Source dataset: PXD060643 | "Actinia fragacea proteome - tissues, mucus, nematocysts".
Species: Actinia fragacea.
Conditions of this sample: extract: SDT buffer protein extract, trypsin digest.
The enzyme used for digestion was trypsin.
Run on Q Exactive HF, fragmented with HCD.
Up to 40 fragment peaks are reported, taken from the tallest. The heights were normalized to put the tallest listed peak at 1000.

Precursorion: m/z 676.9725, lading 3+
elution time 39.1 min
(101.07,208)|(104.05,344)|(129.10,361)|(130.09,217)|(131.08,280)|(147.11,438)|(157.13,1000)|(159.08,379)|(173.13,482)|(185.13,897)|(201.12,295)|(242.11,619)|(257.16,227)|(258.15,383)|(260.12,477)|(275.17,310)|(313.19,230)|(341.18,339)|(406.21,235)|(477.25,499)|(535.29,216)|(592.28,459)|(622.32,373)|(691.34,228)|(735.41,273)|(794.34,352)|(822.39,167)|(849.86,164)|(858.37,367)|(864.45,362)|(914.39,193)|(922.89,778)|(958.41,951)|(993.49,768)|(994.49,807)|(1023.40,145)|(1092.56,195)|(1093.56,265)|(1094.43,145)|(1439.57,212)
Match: IAEQSERYDDMVDAMQK [very strong, 99%]
PTMs: none
Explained intensity: 56%
Bonds covered: 11 of 16
From protein: 14-3-3-like protein 2 (LOC116301142, A0A6P8IGQ7)
Residues: 14-30
Ion assignments: 101.07 is imm. Q, 104.05 is imm. M, 129.10 is y1-H2O, 130.09 is y1-NH3, 147.11 is y1, 157.13 is a2, 185.13 is b2, 257.16 is y2-H2O, 258.15 is y2-NH3, 275.17 is y2, 406.21 is y3, 477.25 is y4, 592.28 is y5, 691.34 is y6, 794.34 is y13^2+, 822.39 is y7, 849.86 is y14-NH3^2+, 858.37 is y14^2+, 914.39 is y15-NH3^2+, 922.89 is y15^2+, 958.41 is y16^2+